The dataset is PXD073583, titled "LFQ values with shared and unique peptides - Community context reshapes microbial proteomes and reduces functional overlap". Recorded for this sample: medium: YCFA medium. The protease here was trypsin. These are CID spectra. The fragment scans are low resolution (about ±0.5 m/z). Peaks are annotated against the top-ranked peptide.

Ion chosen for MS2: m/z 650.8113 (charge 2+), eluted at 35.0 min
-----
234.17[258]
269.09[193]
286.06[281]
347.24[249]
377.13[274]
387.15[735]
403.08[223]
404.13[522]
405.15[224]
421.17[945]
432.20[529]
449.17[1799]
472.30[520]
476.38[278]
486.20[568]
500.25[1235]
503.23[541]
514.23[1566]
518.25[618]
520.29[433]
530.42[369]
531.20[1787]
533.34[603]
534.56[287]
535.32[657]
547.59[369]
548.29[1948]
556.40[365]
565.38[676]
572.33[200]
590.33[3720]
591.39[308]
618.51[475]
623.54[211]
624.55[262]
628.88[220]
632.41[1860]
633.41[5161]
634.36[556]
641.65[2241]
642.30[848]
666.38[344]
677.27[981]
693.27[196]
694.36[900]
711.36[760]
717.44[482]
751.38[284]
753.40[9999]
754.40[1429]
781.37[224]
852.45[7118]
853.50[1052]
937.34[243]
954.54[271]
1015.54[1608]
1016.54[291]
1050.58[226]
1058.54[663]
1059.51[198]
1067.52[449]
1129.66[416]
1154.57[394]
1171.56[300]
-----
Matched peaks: 234.17 is y2 +SK, 347.24 is y3 +L, 476.38 is y4 +E, 533.34 is y5 +G, 590.33 is y6 +G, 753.40 is y7 +Y, 852.45 is y8 +V, 1015.54 is y9 +Y, 1129.66 is y10 +N, 565.38 is y10++, 286.06 is b3 +GNN, 449.17 is b4 +Y, 548.29 is b5 +V, 711.36 is b6 +Y, 954.54 is b9 +GGE, 1067.52 is b10 +L, 1154.57 is b11 +S, 572.33 is y6-H2O, 269.09 is b3-NH3, 432.20 is b4-NH3, 531.20 is b5-NH3, 693.27 is b6-H2O, 694.36 is b6-NH3, 751.38 is b7-NH3, 937.34 is b9-NH3, 421.17 is a4, 520.29 is a5, 641.65 is p-H2O++, 591.39 is y6 isotope, 754.40 is y7 isotope, 853.50 is y8 isotope, 1016.54 is y9 isotope
Proposed sequence: GNNYVYGGELSK 99%
PTMs: none
Chemical formula: C57H85N15O20
Theoretical neutral mass: 1299.6095 Da
Error: -1.1 ppm
Share of listed intensity explained: 65%
Cleavages seen: 10 of 11
Source protein: TPR repeat (SAMN02745229_00308, A0A1M5QGN3)
Protein positions: 102-113
Stretches of unproven order: G1-N2